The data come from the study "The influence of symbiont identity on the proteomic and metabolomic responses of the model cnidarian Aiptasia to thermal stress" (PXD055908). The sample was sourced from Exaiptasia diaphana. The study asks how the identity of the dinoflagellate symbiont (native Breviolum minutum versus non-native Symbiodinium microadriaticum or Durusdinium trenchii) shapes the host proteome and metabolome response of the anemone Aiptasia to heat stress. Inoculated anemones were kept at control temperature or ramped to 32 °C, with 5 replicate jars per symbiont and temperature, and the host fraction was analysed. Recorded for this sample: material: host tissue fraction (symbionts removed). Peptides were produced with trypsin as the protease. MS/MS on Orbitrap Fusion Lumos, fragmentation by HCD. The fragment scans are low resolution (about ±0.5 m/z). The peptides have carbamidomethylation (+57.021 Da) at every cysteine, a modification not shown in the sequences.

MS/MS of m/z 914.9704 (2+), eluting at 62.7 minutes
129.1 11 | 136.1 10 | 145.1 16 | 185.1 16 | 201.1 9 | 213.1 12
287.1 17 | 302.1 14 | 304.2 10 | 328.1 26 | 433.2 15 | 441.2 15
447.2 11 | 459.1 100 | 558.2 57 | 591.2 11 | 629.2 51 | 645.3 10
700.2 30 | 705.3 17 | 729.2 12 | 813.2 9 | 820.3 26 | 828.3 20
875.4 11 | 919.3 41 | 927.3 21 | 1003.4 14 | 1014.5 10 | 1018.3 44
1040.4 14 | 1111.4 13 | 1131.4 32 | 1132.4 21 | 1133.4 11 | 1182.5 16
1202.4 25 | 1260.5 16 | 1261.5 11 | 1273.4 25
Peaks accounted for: 304.2: y2 +ER, 433.2: y3 +E, 645.3: y5 +LV, 875.4: y7 +TE, 1003.4: y8 +Q, 1132.4: y9 +E, 1260.5: y10 +Q, 213.1: b2 +IV, 328.1: b3 +D, 441.2: b4 +L, 287.1: y2-NH3, 185.1: a2, 1133.4: y9+i, 1261.5: y10+i
Candidate: IVDLQQEQTELVEER (confidence 0.99)
PTMs: none
Mass error: +2.6 ppm
Intensity explained: 24%
Backbone bonds with an ion: 10 of 14
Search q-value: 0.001
From protein: Uncharacterized protein (A0A913WWD4)
Residues: 2489-2503
Precursor neutral mass: 1827.926 Da
Order not fixed by the main ion series: I1-V2, T9-E10, L11-V12, E14-R15